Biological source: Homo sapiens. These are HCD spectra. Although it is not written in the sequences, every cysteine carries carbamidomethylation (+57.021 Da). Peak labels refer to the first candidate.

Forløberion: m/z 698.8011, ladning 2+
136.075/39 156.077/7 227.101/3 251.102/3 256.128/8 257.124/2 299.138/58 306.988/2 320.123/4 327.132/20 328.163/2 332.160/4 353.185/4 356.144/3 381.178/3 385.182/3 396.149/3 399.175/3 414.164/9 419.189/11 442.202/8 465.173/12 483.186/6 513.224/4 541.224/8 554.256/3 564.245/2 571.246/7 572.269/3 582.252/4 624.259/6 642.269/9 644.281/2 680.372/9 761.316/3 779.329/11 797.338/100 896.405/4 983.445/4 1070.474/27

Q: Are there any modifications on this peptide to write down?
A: No, nothing to report.

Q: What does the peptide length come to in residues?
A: The peptide has 13 residues.

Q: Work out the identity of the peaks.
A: 156.077 (y1 +H); 257.124 (y2 +T); 328.163 (y3 +A); 385.182 (y4 +G); 442.202 (y5 +G); 571.246 (y6 +E); 797.338 (y8 +PE); 399.175 (y8^2+); 896.405 (y9 +V); 983.445 (y10 +S); 1070.474 (y11 +S); 327.132 (b2 +YY); 414.164 (b3 +S); 779.329 (y8-H2O); 396.149 (b3-H2O); 483.186 (b4-H2O); 582.252 (b5-H2O); 299.138 (a2); 227.101 (internal PE); 251.102 (internal YS); 356.144 (internal PEE); 541.224 (internal PEEGGA); 136.075 (immonium Y)

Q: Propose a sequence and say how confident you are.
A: YYSSVPEEGGATH (very strong, 99%)

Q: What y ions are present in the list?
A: y1, y2, y3, y4, y5, y6, y8, y9, y10 and y11.

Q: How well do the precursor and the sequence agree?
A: The calculated value is m/z 698.8044, and the resulting error is -4.7 ppm.

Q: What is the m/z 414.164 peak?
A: The ion observed at m/z 414.164 is b3. It represents the first 3 residues (YYS), charge 1+.